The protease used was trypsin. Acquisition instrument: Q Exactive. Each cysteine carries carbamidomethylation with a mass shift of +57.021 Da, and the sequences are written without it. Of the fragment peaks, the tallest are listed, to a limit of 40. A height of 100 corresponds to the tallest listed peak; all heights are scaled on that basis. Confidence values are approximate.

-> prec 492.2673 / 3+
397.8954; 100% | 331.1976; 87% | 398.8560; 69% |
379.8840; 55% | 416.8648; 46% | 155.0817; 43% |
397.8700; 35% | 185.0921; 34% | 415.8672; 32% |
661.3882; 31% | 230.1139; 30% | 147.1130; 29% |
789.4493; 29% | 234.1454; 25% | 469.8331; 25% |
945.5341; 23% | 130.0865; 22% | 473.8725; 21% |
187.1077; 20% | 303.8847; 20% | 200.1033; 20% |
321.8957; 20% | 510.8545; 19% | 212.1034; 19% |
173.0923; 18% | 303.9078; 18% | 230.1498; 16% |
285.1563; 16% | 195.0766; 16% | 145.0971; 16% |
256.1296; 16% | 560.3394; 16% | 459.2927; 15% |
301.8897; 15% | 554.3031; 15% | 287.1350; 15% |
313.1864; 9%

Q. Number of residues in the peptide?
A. 15 amino acid residues.

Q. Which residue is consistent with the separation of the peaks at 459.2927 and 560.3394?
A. Difference 101.0467, in line with threonine (T) (residue mass 101.0477).

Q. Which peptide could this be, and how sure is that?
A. GAATTQGVQTTKPSK - 0.99

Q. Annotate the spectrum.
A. 147.1130 y1+, 234.1454 y2+, 331.1976 y3+, 459.2927 y4+, 230.1498 y4++, 560.3394 y5+, 661.3882 y6+, 789.4493 y7+, 945.5341 y9+, 200.1033 b3+, 130.0865 y1-NH3+, 313.1864 y3-H2O+, 285.1563 QGV internal, 287.1350 TQG internal

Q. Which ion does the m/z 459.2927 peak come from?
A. The ion at m/z 459.2927 is y4+, corresponding to the last 4 residues (KPSK), charge 1+.

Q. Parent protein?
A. Immmunoglobulin lambda light chain variable region (IGL, A0A0A1E6M0), residues 177 to 191.